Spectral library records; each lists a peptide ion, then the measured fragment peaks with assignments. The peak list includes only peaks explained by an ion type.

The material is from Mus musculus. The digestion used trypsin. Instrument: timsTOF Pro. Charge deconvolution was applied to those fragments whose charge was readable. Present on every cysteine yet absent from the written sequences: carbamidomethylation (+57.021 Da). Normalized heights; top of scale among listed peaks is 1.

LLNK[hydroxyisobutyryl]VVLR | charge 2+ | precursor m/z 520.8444
814.52 = 1.000 "y(6)"
1040.68 = 0.768 "parent"
700.48 = 0.155 "y(5)"
555.35 = 0.146 "b(4)"
486.34 = 0.107 "y(4)"
637.40 = 0.090 "b(5)-NH3"
735.47 = 0.061 "b(6)-H2O"
511.84 = 0.045 "parent-H2O++"
866.57 = 0.036 "b(7)"
387.27 = 0.029 "y(3)"
341.22 = 0.028 "b(3)"
927.60 = 0.023 "y(7)"
Certainty: high